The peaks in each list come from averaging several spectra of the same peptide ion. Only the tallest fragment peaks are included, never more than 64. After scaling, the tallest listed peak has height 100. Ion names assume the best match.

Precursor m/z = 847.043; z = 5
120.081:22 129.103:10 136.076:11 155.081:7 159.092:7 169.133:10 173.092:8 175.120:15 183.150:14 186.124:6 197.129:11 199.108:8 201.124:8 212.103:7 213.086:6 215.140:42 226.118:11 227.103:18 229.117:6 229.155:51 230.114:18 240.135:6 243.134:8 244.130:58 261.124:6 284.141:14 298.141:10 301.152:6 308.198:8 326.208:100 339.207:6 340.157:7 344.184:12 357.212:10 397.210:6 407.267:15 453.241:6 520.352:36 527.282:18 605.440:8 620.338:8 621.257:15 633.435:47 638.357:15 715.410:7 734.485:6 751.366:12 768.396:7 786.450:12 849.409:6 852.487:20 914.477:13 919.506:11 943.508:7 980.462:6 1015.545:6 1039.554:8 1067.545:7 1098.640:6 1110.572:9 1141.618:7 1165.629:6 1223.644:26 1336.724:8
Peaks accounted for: 120.081 -> imm(F) | 175.120 -> y(1) | 715.410 -> y(6) | 751.366 -> y(14)++ | 768.396 -> b(7) | 786.450 -> y(7) | 943.508 -> b(18)-H2O++ | 1015.545 -> y(9)
Leading candidate: QQAQAQLPEAITQAVIGRPINFQGLGGDEANTQAQGILER
Match probability: 0.60

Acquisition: Material from Escherichia coli was analysed. The data were collected using HCD fragmentation.